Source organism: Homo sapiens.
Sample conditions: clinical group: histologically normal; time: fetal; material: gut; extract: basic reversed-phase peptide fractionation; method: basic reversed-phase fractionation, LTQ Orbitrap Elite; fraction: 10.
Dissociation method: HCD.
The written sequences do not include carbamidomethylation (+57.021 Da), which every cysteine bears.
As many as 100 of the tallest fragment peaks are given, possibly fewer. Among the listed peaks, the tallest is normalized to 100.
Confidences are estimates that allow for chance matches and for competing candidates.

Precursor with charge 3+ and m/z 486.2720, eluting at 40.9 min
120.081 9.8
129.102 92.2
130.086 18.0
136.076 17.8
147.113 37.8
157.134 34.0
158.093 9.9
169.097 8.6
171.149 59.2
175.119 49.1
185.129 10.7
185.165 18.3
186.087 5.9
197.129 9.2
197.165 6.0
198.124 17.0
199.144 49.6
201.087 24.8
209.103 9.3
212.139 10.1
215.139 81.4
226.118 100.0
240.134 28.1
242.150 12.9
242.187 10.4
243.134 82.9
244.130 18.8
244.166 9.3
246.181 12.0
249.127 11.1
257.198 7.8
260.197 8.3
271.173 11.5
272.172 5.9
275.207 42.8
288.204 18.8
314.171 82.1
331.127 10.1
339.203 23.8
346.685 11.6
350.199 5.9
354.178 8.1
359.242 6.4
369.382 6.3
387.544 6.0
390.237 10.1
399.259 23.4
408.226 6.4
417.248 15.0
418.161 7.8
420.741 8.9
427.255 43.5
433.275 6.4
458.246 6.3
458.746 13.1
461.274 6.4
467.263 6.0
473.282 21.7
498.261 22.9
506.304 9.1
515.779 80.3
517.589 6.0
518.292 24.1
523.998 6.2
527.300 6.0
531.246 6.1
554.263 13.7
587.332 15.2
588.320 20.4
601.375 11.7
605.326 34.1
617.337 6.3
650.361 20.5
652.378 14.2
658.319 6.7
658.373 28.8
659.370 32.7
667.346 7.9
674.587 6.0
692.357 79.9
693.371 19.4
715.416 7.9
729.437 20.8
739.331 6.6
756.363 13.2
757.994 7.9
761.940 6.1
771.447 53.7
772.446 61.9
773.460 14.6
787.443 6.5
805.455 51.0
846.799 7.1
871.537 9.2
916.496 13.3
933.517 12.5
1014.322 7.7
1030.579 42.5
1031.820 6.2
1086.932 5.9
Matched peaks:
147.113	y1 +K
275.207	y2 +K
390.237	y3 +D
461.274	y4 +A
518.292	y5 +G
605.326	y6 +S
692.357	y7 +S
346.685	y7 2+
515.779	y10 2+ +PQL
243.134	b2 +LE
314.171	b3 +A
427.255	b4 +L
129.102	y1-H2O
130.086	y1-NH3
257.198	y2-H2O
458.246	y9-H2O 2+
458.746	y9-NH3 2+
506.304	b5-H2O
215.139	a2
399.259	a4
331.127	int. SGAD
339.203	int. LPQ
Likeliest peptide: LEALPQLSSGADKK
Conf.: 0.99
PTMs: none; Molecular formula: C63H109N17O22; Matched intensity: 39%; Backbone bonds with an ion: 10 of 13; Precursor neutral mass: 1455.794 Da; Stretches of unproven order: L1-E2, P5-L7